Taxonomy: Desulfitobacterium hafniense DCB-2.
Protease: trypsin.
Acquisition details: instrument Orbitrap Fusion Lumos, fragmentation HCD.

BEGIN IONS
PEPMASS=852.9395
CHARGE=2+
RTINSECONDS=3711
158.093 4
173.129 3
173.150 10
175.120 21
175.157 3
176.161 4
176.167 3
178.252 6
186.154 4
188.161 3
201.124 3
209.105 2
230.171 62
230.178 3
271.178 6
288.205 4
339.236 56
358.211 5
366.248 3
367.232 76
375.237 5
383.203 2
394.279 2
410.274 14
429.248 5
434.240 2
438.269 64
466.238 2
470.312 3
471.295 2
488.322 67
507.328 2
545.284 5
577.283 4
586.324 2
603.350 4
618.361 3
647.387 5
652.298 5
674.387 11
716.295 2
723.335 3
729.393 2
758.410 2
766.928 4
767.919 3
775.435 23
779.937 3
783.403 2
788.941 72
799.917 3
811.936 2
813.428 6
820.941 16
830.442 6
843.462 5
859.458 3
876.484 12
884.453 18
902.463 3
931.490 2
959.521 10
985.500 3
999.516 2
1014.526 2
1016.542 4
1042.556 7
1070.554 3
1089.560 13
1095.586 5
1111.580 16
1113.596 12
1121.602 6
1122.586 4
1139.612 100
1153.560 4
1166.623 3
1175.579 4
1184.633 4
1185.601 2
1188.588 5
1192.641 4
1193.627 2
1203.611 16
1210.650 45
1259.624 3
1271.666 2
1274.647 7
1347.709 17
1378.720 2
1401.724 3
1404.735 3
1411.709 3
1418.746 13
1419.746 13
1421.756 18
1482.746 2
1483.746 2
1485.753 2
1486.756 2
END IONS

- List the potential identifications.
  (tmt)-HAPM(ox)M(ox)TTADLSLR (prob. 0.99)

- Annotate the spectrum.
    158.093 y1-NH3
  175.120 y1
  230.171 cleaved tag
  271.178 y2-NH3
  288.205 y2
  339.236 a1
  358.211 y3-NH3
  367.232 b1
  375.237 y3
  410.274 a2
  438.269 b2
  470.312 y4-H2O
  471.295 y4-NH3
  488.322 y4
  507.328 a3
  586.324 y5-NH3
  603.350 y5
  618.361 b4-CH4SO
  674.387 y6
  758.410 y7-NH3
  775.435 y7
  820.941 precursor-CH4SO^2
  859.458 y8-NH3
  876.484 y8
  959.521 y9-CH4SO
  1153.560 b9-CH4SO
  1203.611 y11-CH4SO
  1274.647 y12-CH4SO

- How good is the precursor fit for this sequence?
  Calculated m/z: 852.9342; error: +6.3 ppm.

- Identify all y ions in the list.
  y1, y2, y3, y4, y5, y6, y7 and y8.